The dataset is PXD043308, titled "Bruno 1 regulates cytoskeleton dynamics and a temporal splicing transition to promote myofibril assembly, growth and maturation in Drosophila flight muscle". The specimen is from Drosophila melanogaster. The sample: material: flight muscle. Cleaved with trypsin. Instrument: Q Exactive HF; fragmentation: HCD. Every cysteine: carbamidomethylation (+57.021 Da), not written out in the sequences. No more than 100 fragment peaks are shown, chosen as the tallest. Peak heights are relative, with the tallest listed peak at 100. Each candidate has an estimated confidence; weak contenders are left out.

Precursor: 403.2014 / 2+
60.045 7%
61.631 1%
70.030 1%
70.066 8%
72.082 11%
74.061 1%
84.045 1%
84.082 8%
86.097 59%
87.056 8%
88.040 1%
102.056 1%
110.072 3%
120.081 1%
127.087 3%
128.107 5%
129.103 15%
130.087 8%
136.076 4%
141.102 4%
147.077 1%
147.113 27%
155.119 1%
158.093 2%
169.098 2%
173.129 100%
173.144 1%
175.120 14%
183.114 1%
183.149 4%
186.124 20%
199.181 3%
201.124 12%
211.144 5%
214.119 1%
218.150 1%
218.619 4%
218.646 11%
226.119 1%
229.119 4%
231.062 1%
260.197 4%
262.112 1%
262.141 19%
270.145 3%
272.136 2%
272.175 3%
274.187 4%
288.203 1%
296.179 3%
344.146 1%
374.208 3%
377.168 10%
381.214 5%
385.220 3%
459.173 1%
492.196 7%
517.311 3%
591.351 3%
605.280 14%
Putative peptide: SILDDDK
Match probability: 0.98
Modifications: none
Calculated monoisotopic mass: 804.3865 Da
Matched intensity: 64%
Cleavages seen: 5 of 6
Precursor neutral mass: 804.388 Da
Fragment assignments:
- 60.045: a(1)+
- 84.082: imm. K-NH3
- 86.097: imm. L/I
- 88.040: imm. D
- 129.103: y(1)-H2O+
- 130.087: y(1)-NH3+
- 147.113: y(1)+
- 173.129: a(2)+
- 183.114: b(2)-H2O+
- 201.124: b(2)+
- 229.119: internal-LD
- 231.062: internal-DD
- 262.141: y(2)+
- 344.146: internal-LDD
- 377.168: y(3)+
- 459.173: internal-LDDD
- 492.196: y(4)+
- 605.280: y(5)+